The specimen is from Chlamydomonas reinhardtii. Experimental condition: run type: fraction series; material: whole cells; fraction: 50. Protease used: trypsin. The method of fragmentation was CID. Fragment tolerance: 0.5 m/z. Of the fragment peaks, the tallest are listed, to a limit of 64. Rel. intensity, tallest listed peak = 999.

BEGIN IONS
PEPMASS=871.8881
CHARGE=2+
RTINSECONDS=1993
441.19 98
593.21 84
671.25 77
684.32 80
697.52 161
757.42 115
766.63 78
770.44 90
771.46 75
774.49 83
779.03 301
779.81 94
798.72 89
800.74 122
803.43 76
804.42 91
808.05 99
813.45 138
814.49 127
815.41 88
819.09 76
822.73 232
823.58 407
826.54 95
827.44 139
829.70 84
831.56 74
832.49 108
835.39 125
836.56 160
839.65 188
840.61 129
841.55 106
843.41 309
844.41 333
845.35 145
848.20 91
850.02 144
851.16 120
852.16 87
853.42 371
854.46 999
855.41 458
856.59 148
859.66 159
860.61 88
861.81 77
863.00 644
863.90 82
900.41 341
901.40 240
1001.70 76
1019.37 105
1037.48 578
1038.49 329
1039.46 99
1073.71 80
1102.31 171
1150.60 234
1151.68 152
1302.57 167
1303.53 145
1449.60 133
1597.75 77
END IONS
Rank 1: GEYNEIHSEQDFFK
Probability correct: 99%
Competing matches: none found
Formula: C78H107N19O27
Calculated mass: 1741.7584 Da
Precursor mass error: +1.9 ppm
Bond coverage: 9 of 13
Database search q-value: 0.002
Protein match: Thioredoxin domain-containing protein (CHLRE_01g037800v5, A8HMA7)
Protein positions: 68-81
Measured neutral mass: 1741.762 Da
Specificity: one end was not made by the enzyme
Stretches of unproven order: G1-E2, N4-E5, Q10-D11, F13-K14
Annotated peaks: 441.19 [y3], 593.21 [b5], 684.32 [y5], 697.52 [y11^2], 779.03 [y12^2], 813.45 [y6], 843.41 [b7], 863.00 [p-18^2], 900.41 [y7], 901.40 [y7 iso1], 1037.48 [y8], 1038.49 [y8 iso1], 1150.60 [y9], 1151.68 [y9 iso1], 1302.57 [b11], 1303.53 [b11 iso1], 1449.60 [b12]